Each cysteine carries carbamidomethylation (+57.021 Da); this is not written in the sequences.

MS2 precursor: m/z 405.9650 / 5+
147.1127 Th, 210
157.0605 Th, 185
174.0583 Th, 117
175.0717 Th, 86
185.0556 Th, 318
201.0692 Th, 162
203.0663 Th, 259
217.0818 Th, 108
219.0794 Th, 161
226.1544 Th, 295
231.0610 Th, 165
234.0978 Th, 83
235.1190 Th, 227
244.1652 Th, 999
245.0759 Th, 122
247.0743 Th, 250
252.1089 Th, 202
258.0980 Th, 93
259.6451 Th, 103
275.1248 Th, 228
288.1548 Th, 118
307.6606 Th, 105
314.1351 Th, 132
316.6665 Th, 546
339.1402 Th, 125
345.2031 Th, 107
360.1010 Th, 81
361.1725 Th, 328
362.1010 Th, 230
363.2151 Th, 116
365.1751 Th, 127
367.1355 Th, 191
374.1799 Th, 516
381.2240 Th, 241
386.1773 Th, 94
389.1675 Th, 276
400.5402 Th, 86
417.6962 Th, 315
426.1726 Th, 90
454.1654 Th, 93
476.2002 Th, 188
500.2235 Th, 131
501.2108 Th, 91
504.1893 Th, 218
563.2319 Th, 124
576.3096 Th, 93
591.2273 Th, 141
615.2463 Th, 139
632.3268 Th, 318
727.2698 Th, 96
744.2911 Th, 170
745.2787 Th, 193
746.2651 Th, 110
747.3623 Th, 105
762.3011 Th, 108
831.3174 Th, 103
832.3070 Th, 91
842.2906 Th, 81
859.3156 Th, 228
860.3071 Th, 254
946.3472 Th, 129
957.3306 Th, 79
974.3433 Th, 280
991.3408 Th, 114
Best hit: MDDEDDRNNSSDGGHHPK, firm
PTMs: none; Theoretical neutral mass: 2024.7879 Da; Mass error: +0.4 ppm; Explained intensity: 47%; Bond coverage: 11 of 17; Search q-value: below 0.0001; Neutral mass: 2024.789 Da; Order not shown by the fragments: M1-D2, E4-N8, N9-S10
Peak assignments: y(1)+ 147.1127 | y(2)+ 244.1652 | y(3)+ 381.2240 | y(4)++ 259.6451 | y(5)++ 288.1548 | y(6)+ 632.3268 | y(6)++ 316.6665 | y(7)++ 374.1799 | y(8)++ 417.6962 | b(2)+ 247.0743 | b(3)+ 362.1010 | b(8)+ 991.3408 | y(2)-H2O+ 226.1544 | y(3)-H2O+ 363.2151 | y(7)-H2O++ 365.1751 | a(2)+ 219.0794 | internal-GGH 252.1089 | internal-DDE 360.1010 | internal-DGGH 367.1355 | internal-DRN 386.1773 | internal-GGHH 389.1675 | internal-DRNN 500.2235

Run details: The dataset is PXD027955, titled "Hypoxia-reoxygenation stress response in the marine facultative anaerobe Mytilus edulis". Taxonomy: Mytilus edulis. Conditions of this sample: material: digestive gland mitochondria; extract: phosphoprotein enrichment; treatment: hypoxia-reoxygenation (10 min anoxia, 15 min reoxygenation). Cleaved with trypsin. MS/MS acquired on Q Exactive.